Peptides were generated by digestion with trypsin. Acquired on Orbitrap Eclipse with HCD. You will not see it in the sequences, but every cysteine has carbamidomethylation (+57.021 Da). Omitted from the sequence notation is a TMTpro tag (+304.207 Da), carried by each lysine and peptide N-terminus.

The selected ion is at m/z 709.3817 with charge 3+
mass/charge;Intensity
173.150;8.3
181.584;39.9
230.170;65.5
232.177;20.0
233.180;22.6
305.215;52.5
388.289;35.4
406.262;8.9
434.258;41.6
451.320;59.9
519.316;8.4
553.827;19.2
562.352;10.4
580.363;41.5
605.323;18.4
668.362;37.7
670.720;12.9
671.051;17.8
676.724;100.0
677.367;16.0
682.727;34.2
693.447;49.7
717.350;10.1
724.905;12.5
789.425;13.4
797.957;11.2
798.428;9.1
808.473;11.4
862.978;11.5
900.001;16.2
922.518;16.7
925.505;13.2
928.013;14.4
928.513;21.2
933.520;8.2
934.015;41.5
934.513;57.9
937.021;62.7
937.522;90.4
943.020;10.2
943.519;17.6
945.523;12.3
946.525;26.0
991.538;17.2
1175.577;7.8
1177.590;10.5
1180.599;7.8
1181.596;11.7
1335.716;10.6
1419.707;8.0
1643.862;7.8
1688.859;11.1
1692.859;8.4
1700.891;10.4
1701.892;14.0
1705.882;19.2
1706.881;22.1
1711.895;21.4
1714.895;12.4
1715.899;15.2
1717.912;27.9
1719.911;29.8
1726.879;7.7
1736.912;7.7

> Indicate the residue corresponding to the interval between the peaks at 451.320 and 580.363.
Spacing 129.043 -> glutamate (E), residue mass 129.043.

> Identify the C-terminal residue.
K, that is, lysine.

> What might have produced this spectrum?
EGNKS[Phospho]NDIEK
Match confidence: high
Other possibilities: nothing close

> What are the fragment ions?
mz,ion
676.724,parent-98^3
451.320,y1
305.215,cleaved tag
693.447,y3
434.258,b1
580.363,y2
668.362,b7-98^2
553.827,b5-98^2
605.323,b3
991.538,y6-98
922.518,y5
789.425,b9-98^2
724.905,b8-98^2
808.473,y4
797.957,y9-98^2
1335.716,b7-98
562.352,y2-18
717.350,b7^2
406.262,a1
519.316,b4^2